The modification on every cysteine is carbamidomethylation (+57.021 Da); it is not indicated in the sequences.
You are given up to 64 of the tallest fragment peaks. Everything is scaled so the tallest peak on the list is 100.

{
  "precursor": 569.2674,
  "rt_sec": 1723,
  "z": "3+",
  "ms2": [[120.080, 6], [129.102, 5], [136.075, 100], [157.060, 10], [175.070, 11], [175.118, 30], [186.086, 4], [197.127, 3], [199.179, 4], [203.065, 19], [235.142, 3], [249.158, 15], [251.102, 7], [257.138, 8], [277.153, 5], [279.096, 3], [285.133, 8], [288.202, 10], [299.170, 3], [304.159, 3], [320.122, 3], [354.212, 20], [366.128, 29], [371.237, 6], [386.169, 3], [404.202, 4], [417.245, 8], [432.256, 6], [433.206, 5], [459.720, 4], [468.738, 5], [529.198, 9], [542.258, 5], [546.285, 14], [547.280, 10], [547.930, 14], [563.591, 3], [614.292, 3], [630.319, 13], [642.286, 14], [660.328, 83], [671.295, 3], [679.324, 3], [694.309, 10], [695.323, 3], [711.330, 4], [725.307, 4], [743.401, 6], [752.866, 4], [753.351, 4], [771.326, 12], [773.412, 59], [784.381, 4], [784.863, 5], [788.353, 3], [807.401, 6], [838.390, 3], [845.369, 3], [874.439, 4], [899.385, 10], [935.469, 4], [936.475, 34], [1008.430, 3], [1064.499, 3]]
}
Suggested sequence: HFDELEQIM[+15.9949]DKER
Chance of being right: 99%
Modifications: oxidation on M9; Theoretical neutral mass: 1704.7777 Da; Species: Caenorhabditis elegans; Observed mass: 1704.780 Da; Stretches of unproven order: D3-E4
Interpreted peaks: y1 = 175.118; y2 = 304.159; y3 = 432.256; y4 = 547.280; y5 = 694.309; y6 = 807.401; y6++ = 404.202; y7 = 935.469; y8 = 1064.499; y11++ = 711.330; y12++ = 784.863; b2 = 285.133; b4 = 529.198; b5 = 642.286; b6 = 771.326; b6++ = 386.169; b7 = 899.385; y5-CH4SO = 630.319; y6-CH4SO = 743.401; y7-NH3++ = 459.720; y12-CH4SO++ = 752.866; a2 = 257.138; a5 = 614.292; precursor-CH4SO+++ = 547.930; precursor-NH3+++ = 563.591; imm(F) = 120.080

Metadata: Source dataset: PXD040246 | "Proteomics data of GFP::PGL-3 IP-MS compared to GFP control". This one is from Caenorhabditis elegans. Conditions of this sample: material: embryos; treatment: heat stress (26 °C); extract: GFP-Trap immunoprecipitation. The proteins were cleaved with trypsin. How were the spectra acquired? On Orbitrap Exploris 480, using HCD.